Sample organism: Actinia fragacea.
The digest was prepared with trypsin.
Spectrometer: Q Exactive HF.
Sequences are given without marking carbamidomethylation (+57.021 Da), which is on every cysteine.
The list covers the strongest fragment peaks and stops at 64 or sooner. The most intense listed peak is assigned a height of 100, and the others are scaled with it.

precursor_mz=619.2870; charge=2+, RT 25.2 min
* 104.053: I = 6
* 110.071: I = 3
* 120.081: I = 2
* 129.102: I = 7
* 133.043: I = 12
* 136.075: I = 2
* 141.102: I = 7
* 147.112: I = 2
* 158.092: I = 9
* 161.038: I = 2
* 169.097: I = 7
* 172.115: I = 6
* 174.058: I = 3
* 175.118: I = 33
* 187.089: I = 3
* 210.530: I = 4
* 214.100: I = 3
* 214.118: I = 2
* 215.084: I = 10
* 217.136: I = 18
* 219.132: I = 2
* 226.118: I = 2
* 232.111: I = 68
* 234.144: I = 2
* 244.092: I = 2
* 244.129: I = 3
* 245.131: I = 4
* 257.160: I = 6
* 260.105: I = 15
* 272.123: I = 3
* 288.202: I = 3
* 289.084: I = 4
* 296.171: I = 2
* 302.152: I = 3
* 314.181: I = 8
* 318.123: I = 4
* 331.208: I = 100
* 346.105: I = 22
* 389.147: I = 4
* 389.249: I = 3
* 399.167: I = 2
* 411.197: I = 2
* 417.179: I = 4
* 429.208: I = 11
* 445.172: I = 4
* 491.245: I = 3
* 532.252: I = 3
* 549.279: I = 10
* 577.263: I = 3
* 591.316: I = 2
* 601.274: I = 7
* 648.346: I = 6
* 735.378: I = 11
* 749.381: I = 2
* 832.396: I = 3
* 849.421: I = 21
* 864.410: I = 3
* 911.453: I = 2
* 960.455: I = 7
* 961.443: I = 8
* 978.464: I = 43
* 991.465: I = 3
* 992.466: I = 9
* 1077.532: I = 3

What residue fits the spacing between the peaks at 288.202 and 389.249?
Spacing 101.047 -> threonine (T), residue mass 101.048.

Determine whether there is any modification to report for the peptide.
No modifications to list.

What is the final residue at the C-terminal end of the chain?
R = arginine.

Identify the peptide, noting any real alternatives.
CVENSVCTLR [99%]

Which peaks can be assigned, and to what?
133.043 a1, 158.092 y1-17, 175.118 y1, 232.111 a2, 244.092 int. EN, 260.105 b2, 288.202 y2, 389.147 b3, 389.249 y3, 532.252 y4-17, 549.279 y4, 648.346 y5, 735.378 y6, 832.396 y7-17, 849.421 y7, 960.455 y8-18, 961.443 y8-17, 978.464 y8, 1077.532 y9

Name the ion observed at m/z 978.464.
The signal at m/z 978.464 is annotated y8: the last 8 residues (ENSVCTLR), charge 1+.

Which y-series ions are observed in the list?
y1, y2, y3, y4, y5, y6, y7, y8 and y9.

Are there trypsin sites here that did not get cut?
No missed cleavages.